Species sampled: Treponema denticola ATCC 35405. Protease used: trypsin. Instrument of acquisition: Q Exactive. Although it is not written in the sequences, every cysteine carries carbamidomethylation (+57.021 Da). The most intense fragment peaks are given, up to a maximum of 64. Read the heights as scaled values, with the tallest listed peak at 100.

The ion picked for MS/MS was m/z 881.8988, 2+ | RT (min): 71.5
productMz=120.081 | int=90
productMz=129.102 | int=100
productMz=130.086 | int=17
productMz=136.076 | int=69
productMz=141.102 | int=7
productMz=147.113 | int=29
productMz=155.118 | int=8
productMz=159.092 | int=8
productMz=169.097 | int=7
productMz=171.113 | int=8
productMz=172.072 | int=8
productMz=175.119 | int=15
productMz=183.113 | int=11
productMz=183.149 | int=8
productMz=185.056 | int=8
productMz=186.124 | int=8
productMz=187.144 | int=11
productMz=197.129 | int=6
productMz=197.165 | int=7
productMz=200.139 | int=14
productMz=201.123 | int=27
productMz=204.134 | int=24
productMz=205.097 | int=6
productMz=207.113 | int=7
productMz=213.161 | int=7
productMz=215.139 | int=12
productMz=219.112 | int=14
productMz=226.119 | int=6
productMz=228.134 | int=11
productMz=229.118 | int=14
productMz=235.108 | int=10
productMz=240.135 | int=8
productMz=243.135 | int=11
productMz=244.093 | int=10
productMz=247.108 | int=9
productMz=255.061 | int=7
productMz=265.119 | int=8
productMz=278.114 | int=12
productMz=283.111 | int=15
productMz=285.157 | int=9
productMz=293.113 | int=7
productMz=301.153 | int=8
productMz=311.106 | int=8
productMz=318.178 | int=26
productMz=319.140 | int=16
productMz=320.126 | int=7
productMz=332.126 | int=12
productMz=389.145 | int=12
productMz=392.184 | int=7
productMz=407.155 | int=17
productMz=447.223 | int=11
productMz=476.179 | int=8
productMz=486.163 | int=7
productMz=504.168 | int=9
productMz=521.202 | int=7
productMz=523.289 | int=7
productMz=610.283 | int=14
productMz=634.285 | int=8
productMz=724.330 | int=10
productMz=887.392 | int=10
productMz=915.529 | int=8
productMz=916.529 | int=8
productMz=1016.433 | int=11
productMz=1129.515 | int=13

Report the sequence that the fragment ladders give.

The neutral mass calculated from the precursor m/z 881.8988 and charge 2+ is 1761.783 Da.

y ladder (C-terminus first), start = water + proton (19.018):
y1 147.113: +128.095 = K
y2 204.134: +57.021 = G
y3 318.178: +114.044 = N
y4 447.223: +129.045 = E
y5 610.283: +163.060 = Y
y6 724.330: +114.047 = N
y7 887.392: +163.062 = Y
y8 1016.433: +129.041 = E
y9 1129.515: +113.082 = L/I
From the end of the y ladder to the whole peptide (MH+): 633.28 = an unassigned stretch

With a proton (1.007) as the starting point, the b ladder from the N-terminus reads:
b? 407.155: +406.148 = an unassigned stretch
b? 521.202: +114.047 = N
b? 634.285: +113.083 = L/I

So far the sequence reads <gap 406.148>NLLEYNYENGK, with masses in place of the unread parts. I and L are not distinguished.

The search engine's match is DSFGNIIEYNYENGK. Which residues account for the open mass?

DSFG weighs 406.149, for the gap of 406.148.
Its calculated mass is 1761.785 Da, and the precursor gives 1761.783.

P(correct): 99%
Marked peaks: 120.081 F immonium; 129.102 y1-H2O; 130.086 y1-NH3; 136.076 Y immonium; 147.113 y1; 172.072 internal-GN; 185.056 b2-H2O; 186.124 y2-H2O; 200.139 internal-NI-CO; 204.134 y2; 205.097 internal-FG; 207.113 internal-SF-CO; 215.139 internal-IE-CO; 228.134 internal-NI; 235.108 internal-SF; 243.135 internal-IE; 244.093 internal-EN; 265.119 internal-EY-CO; 278.114 internal-YN; 285.157 internal-GNI; 293.113 internal-EY; 301.153 y3-NH3; 318.178 y3; 319.140 internal-FGN; 332.126 b3-H2O; 389.145 b4-H2O; 407.155 b4; 447.223 y4; 504.168 b5-NH3; 521.202 b5; 610.283 y5; 634.285 b6; 724.330 y6; 887.392 y7; 1016.433 y8; 1129.515 y9